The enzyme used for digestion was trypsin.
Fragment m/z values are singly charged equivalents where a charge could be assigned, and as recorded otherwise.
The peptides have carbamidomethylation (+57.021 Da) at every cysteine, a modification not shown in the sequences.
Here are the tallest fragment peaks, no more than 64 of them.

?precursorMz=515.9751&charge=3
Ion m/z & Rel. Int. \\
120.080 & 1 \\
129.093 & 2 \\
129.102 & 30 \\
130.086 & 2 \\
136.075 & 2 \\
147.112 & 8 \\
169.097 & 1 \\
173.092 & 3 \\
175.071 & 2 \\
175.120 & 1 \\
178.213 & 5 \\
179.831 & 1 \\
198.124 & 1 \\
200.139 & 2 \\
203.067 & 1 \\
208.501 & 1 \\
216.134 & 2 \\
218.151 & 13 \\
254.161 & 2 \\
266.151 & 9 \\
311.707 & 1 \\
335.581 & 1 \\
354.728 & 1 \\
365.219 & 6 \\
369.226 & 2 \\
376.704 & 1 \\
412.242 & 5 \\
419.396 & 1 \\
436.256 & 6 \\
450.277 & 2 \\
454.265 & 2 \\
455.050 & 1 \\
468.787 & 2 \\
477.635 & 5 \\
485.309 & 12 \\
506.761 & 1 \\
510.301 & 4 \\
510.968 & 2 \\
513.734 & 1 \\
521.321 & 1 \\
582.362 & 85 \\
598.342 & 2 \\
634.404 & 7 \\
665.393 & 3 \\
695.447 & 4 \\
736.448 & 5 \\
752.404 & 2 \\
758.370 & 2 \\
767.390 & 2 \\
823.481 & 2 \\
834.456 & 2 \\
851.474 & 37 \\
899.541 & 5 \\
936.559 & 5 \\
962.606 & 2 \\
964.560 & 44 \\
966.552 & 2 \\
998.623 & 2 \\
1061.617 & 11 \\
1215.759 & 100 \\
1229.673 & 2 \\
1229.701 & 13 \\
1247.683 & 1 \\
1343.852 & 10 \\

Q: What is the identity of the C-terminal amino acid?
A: K = lysine.

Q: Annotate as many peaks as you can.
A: 147.112 y1 +K, 218.151 y2 +A, 485.309 y5 +PAV, 582.362 y6 +P, 695.447 y7 +I, 962.606 y10 +PAV, 1215.759 y12 +PR, 1343.852 y13 +K, 477.635 y14^3+ +S, 203.067 b2 +DS, 752.404 b7, 376.704 b7^2+, 851.474 b8 +V, 964.560 b9 +I, 1061.617 b10 +P, 1229.701 b12 +PA, 129.102 y1-H2O, 130.086 y1-NH3, 200.139 y2-H2O, 834.456 b8-NH3, 175.071 a2, 823.481 a8, 936.559 a9, 510.301 parent-NH3^3+, 169.097 int PA, 198.124 int SK-H2O, 216.134 int SK, 254.161 int PR, 266.151 int PPA, 365.219 int PPAV, 436.256 int PPAVA, 521.321 int PRPAV, 634.404 int PRPAVI

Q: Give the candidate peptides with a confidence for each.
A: DSKPRPAVIPPAVAK
Chance of being right: 99%